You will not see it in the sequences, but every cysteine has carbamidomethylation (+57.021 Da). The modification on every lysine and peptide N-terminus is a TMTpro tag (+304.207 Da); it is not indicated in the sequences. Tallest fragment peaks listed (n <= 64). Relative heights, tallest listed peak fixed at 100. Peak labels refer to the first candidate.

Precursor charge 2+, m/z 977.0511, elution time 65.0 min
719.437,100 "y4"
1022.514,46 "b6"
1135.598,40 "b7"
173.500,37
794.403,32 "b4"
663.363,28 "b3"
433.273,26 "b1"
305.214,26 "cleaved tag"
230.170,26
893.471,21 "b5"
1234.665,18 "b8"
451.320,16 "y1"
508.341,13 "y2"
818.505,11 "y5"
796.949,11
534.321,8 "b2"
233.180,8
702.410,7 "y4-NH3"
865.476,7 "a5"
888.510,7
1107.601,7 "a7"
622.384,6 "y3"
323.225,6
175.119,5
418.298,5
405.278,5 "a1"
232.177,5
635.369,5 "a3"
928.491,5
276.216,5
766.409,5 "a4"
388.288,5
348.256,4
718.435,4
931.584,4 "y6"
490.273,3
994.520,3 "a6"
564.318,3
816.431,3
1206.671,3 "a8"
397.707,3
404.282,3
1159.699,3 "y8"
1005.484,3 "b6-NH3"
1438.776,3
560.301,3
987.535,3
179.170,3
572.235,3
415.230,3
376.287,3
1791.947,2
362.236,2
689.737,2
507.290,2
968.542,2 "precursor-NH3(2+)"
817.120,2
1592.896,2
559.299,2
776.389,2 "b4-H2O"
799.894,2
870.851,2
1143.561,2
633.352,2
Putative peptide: QTEMVELVPNGK
ID confidence: 0.99
PTMs: only the fixed ones; Chemical formula: C73[13C]14H147N17[15N]4O26S; Calculated mass: 1952.0898 Da; Matched intensity: 70%; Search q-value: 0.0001; Order not fixed by the main ion series: none

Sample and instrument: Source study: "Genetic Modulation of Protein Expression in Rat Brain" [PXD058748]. Origin (species): Rattus norvegicus. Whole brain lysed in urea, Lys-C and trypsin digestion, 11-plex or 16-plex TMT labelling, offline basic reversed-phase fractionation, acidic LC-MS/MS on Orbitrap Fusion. Conditions of this sample: material: whole brain. Proteins were proteolysed with trypsin. The measurements used Orbitrap Fusion as the mass spectrometer and HCD for fragmentation.